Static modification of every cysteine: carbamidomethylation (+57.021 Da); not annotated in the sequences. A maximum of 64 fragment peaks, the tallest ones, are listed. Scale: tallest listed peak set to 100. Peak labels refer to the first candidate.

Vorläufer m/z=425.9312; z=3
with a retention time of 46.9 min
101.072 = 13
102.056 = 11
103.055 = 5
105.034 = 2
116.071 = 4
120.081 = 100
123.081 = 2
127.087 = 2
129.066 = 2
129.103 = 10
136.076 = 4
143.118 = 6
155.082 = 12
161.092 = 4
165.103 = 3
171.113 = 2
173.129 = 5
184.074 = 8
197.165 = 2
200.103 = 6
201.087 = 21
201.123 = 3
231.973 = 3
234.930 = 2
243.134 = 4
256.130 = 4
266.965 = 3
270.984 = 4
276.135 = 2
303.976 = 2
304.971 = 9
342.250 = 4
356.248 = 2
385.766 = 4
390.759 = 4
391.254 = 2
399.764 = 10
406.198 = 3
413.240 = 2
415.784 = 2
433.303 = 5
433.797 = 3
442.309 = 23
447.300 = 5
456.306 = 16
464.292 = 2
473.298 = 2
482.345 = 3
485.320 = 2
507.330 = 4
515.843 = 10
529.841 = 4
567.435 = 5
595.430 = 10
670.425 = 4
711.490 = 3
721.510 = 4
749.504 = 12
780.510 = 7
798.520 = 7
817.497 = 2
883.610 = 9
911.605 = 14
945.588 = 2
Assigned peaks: imm. Q 101.07, imm. F 120.08, int. LS-CO 173.13, y2-H2O 200.10, y2-NH3 201.09, int. LS 201.12, int. FQ 276.14, b6^2 356.25, b7-H2O^2 390.76, b7-NH3^2 391.25, b7^2 399.76, b8-H2O^2 447.30, b8^2 456.31, b4 485.32, b9^2 529.84, b6 711.49, b7-H2O 780.51, b7 798.52, a8 883.61, b8 911.61
Matches:
1. KLSRILSLFQA	99%
Modified residues: none
Mass error: +0.6 ppm
Bond coverage: 5 of 10
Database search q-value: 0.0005
Peptide ends: one end was not made by the enzyme
Order taken from the database: K1-R4, Q10-A11

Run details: Sample species: Macrostomum lignano. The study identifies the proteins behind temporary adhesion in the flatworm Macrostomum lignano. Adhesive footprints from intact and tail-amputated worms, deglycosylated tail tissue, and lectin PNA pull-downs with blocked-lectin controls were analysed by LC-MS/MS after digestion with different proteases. The sample: strain: DV1; material: tail tissue; extract: deglycosylated. Digest: Lys-N. Acquisition: HCD on Q Exactive.